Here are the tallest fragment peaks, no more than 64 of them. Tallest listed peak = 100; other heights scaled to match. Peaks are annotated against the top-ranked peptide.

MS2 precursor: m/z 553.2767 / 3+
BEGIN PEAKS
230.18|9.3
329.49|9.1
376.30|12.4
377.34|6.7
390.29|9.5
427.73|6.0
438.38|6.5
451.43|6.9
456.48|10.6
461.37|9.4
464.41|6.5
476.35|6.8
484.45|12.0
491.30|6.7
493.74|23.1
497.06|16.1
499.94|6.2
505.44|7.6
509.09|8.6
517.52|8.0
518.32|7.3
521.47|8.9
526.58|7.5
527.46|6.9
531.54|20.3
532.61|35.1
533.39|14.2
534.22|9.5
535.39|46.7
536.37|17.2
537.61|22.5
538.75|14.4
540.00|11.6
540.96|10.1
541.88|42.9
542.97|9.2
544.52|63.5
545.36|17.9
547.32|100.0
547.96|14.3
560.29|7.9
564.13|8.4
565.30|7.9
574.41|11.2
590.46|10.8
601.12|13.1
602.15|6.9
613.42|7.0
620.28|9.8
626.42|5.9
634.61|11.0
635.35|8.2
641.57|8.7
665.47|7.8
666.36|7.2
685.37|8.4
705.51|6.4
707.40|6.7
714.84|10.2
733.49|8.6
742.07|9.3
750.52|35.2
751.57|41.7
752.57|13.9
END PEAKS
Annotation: 390.29 [y3+ +TNR], 461.37 [y4+ +A], 641.57 [y11++], 707.40 [b4+], 535.39 [b7++ +FNT], 685.37 [b10++ +QAT], 547.32 [precursor-H2O+++]
Suggested sequence: [TMT6plex]-FESNFNTQATNR 90%
Modified residues: a TMT 6/10/11-plex tag on the N-terminus; Error: +1.4 ppm; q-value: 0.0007; Protein: Lysozyme C (LYZ, P00698); Measured neutral mass: 1656.808 Da

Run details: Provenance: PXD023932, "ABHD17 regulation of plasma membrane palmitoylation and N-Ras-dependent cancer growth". The sample originates from Homo sapiens. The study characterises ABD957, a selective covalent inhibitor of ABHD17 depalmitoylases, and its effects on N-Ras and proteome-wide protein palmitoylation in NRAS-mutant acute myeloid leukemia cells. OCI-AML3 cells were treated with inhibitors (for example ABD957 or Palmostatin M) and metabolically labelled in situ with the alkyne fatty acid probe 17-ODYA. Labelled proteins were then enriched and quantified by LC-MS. Conditions of this sample: strain: OCI-AML3; material: cells. Protease: trypsin. These are CID spectra. MS2 resolution: low (0.5 m/z tolerance).